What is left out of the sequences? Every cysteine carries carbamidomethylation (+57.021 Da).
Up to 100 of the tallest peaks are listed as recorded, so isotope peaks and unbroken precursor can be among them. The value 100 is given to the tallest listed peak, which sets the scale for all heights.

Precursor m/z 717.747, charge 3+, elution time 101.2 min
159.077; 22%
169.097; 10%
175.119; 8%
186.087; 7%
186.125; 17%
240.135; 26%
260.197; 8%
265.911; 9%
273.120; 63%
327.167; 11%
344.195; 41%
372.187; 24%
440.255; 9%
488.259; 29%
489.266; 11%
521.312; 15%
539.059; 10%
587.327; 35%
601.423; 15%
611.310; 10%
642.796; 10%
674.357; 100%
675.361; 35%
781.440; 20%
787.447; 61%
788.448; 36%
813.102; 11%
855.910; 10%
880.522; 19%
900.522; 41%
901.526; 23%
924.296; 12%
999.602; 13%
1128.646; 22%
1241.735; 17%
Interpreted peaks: 175.12 -> y1, 488.26 -> y4, 587.33 -> y5, 674.36 -> y6, 787.45 -> y7, 900.52 -> y8, 999.60 -> y9, 1128.65 -> y10, 1241.74 -> y11, 159.08 -> b2, 273.12 -> b3, 372.19 -> b4, 611.31 -> b7, 344.20 -> a4, 169.10 -> int. PA, 186.09 -> int. AN, 240.14 -> int. PAA, 440.26 -> int. PAALS, 489.27 -> y4+i, 675.36 -> y6+i, 788.45 -> y7+i, 901.53 -> y8+i
Proposed peptide: SANVPAALSVLEVILSVNAQR - 0.99
PTMs: none
Formula: C94H163N27O30
Explained intensity: 79%
Bonds covered: 13 of 20
Measured neutral mass: 2150.219 Da
Residues the ladder does not order: S1-A2, P5-A7, L8-V10, N18-Q20

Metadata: The digesting enzyme was trypsin. The fragments were produced by HCD.